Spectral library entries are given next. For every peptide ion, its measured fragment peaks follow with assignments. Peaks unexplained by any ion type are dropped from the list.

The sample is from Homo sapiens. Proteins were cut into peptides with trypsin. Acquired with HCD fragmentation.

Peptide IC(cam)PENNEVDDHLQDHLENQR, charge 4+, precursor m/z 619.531
175.1191, 10 y1
246.1267, 17 a2
274.1217, 47 b2
330.1301, 28 VDD internal
417.2209, 10 y3
546.2635, 31 y4
551.2504, 10 y18^4+
551.5029, 20 y18^4+ isotope
583.2672, 26 y14^3+
645.3185, 39 y10^2+
659.3522, 31 y5
702.8285, 17 y11^2+
703.3339, 20 y11^2+ isotope
734.6671, 100 y18^3+
760.3405, 44 y12^2+
796.4067, 41 y6
809.8755, 35 y13^2+
911.4276, 19 y7
979.9284, 18 y16-17^2+
988.4489, 23 y16^2+
988.9529, 42 y16^2+ isotope
1039.4934, 23 y8
1052.9685, 26 y17^2+
Confidence: 99%

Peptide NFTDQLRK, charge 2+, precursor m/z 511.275
120.0807, 50 imm F
129.1022, 16 y1-18
130.0865, 4 y1-17
147.1127, 8 y1
234.1238, 85 a2
245.0941, 3 b2-17
262.1189, 16 b2
303.2122, 5 y2
330.1936, 2 y5^2+
363.1712, 2 b3
371.7158, 3 y6-18^2+
380.7196, 12 y6^2+
416.2979, 6 y3
445.7456, 2 y7-17^2+
454.2546, 15 y7^2+
502.7608, 7 precursor-17^2+
544.3551, 19 y4
641.3713, 3 y5-18
642.3622, 2 y5-17
659.3827, 33 y5
742.4226, 4 y6-18
743.4109, 5 y6-17
760.4310, 100 y6
907.5056, 7 y7
Confidence: 99%

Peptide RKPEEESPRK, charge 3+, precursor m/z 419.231
102.0554, 71 imm E
112.0874, 38 imm R-17
129.1024, 100 y1-18
130.0866, 38 y1-17
147.1130, 51 y1
268.1771, 16 b2-17
285.2036, 32 b2
303.2137, 6 y2
383.2394, 12 y3-17
400.2665, 61 y3
483.3032, 13 a4
487.2991, 91 y4
511.3014, 25 b4
598.3320, 23 y5-18
616.3446, 68 y5
622.3291, 13 b5-18
640.3414, 20 b5
727.3687, 18 y6-18
745.3836, 35 y6
769.3839, 11 b6
971.4734, 5 y8
Confidence: 99%

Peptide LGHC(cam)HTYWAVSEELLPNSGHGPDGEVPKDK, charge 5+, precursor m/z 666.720
262.1387, 8 y2
341.1804, 6 PKD internal
346.1239, 17 SEE internal
459.2089, 6 SEEL internal
469.2761, 4 y4-18
487.2870, 37 y4
493.2138, 8 PNSGH internal
511.9149, 25 y15^3+
528.2247, 8 b8^2+
563.7481, 30 b9^2+
586.3576, 6 y5
613.2816, 20 b10^2+
647.7917, 8 b11-18^2+
656.7961, 8 b11^2+
657.2946, 10 b11^2+ isotope
661.8214, 7 y13^2+
712.3113, 15 b12-18^2+
718.8354, 7 y14^2+
721.3177, 12 b12^2+
758.3616, 14 y15-18^2+
767.3674, 100 y15^2+
776.8362, 4 b13-18^2+
785.8396, 56 b13^2+
823.9084, 10 y16^2+
842.3763, 17 b14^2+
851.3539, 7 b7-18
984.4897, 4 y9
1041.5157, 10 y10
1055.4532, 8 b8
1126.4869, 11 b9
1225.5575, 18 b10
Confidence: 99%

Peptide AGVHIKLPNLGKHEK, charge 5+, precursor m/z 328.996
110.0711, 59 imm H
129.0652, 5 b2
129.1017, 100 y1-18
130.0856, 15 y1-17
147.1120, 25 y1
207.1095, 10 y3^2+
258.1435, 7 y2-18
294.1545, 24 GVH internal
299.6672, 6 y5^2+
308.1732, 13 y8^3+
379.2409, 8 HIK internal
407.2390, 11 GVHI internal
413.2115, 16 y3
453.2461, 8 y8-17^2+
461.7570, 33 y8^2+
471.9472, 11 y12^3+
472.2806, 13 y12^3+ isotope
518.2961, 10 y9^2+
598.3283, 17 y5
711.4145, 8 y6
825.4491, 6 y7
922.5013, 6 y8
Confidence: 99%